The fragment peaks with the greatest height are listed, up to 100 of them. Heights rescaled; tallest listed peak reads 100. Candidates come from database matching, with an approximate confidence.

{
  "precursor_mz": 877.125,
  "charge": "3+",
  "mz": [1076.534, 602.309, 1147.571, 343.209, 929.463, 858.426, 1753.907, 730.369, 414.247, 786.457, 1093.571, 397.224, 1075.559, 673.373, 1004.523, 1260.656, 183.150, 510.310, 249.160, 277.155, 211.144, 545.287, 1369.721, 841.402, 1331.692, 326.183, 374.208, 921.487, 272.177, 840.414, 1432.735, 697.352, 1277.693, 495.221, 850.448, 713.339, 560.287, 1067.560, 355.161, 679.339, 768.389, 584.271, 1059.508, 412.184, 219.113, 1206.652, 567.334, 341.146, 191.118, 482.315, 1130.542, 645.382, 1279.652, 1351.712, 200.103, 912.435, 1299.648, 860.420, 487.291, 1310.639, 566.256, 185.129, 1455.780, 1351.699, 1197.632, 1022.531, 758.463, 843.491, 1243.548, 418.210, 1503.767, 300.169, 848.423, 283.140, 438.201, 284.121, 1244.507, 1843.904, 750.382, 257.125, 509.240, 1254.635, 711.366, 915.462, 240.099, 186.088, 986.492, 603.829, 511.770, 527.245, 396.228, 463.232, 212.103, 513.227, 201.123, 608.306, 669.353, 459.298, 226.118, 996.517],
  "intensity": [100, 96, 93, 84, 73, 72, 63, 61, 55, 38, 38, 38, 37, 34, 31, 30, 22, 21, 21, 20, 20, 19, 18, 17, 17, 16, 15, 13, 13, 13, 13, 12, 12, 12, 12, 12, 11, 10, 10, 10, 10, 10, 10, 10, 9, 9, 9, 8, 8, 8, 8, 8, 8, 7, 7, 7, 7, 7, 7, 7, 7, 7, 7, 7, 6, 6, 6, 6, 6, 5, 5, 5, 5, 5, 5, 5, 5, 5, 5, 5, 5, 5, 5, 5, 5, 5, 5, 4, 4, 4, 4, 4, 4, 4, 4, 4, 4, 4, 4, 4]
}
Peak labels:
y3 +PAR 343.209
y4 +A 414.247
y5 +M 545.287
y6 +G 602.309
y7 +Q 730.369
y8 +Q 858.426
y9 +A 929.463
y10 +F 1076.534
y11 +A 1147.571
y12 +I 1260.656
y13 +A 1331.692
y14 +T 1432.735
y15 +A 1503.767
y19 1843.904
b2 +YL 277.155
b3 +P 374.208
b4 +I 487.291
b5 +W 673.373
b6 +I 786.457
b11 1197.632
b13 +TA 1369.721
y3-17 326.183
y4-17 397.224
y7-17 713.339
y8-17 841.402
y9-17 912.435
y10-17 1059.508
y11-17 1130.542
b13-18 1351.699
a2 249.160
a4 459.298
a5 645.382
a6 758.463
int LP-28 183.150
int AI 185.129
int QG 186.088
int AF-28 191.118
int AQ 200.103
int LP 211.144
int GPG 212.103
int AF 219.113
int QQ 257.125
int IW-28 272.177
int IW 300.169
int GPGE 341.146
int PGEA 355.161
int AFAQ 418.210
int LPIW 510.310
int PGEATA 527.245
int PIWIG 567.334
What it could be:
- YLPIWIGPGEATAIAFAQQGMAPAR | almost certain, 99%
Mods: none
Calculated monoisotopic mass: 2628.3523 Da
Explained intensity: 71%
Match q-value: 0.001
Source protein: BFN domain-containing protein (SRIMR7_35870, A0ABY3ZDI0)
Taxon: Streptomyces rimosus
Precursor neutral mass: 2628.353 Da
Stretches of unproven order: Y1-L2, G7-E10, P23-R25

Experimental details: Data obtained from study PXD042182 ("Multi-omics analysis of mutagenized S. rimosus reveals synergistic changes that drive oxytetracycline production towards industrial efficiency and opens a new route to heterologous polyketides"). Species of origin: Streptomyces rimosus subsp. rimosus. The sample: material: cells. Protein digestion was performed with trypsin. Data were collected on Q Exactive HF. Peaks come from MaxQuant's processed lists, in which most multiply charged fragments are given as 1+.